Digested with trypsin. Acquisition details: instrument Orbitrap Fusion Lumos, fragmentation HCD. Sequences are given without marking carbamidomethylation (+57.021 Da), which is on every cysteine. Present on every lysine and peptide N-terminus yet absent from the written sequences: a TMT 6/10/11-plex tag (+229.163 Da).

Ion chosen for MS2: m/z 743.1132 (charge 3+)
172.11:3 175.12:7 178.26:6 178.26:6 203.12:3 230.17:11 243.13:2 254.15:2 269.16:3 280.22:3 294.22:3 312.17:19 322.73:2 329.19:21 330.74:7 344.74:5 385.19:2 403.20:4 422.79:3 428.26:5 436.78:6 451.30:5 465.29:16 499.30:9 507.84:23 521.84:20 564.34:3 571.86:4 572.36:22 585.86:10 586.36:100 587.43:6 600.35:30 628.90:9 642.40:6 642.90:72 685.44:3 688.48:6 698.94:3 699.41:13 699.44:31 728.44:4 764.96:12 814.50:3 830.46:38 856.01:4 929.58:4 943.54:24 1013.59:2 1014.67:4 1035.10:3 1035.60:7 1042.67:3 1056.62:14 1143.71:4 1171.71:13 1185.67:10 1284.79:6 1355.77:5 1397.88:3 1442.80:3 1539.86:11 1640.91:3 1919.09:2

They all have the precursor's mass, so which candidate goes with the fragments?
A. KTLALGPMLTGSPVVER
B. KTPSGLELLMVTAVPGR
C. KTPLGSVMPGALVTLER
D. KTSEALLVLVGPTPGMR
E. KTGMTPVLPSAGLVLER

Option B: KTPSGLELLMVTAVPGR. b and y ions matched: 7 for A, 31 for B, 11 for C, 7 for D and 7 for E.

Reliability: very high, 99%
Annotation: y1 175.12, intact tag 230.17, LE internal 243.13, VPG internal 254.15, b1²⁺ 294.22, y3-NH3 312.17, y3 329.19, b2²⁺ 344.74, MVTA internal 403.20, y4 428.26, b4²⁺ 436.78, b5²⁺ 465.29, y5 499.30, b6²⁺ 521.84, b7²⁺ 586.36, b1 587.43, y6 600.35, b8²⁺ 642.90, b2 688.48, y7 699.41, b9²⁺ 699.44, b10²⁺ 764.96, b11²⁺ 814.50, y8 830.46, b12-H2O²⁺ 856.01, b5 929.58, y9 943.54, a6 1014.67, b6 1042.67, y10 1056.62, a7 1143.71, b7 1171.71, y11 1185.67, b8 1284.79, y13 1355.77, b9 1397.88, y14 1442.80, y15 1539.86, y16 1640.91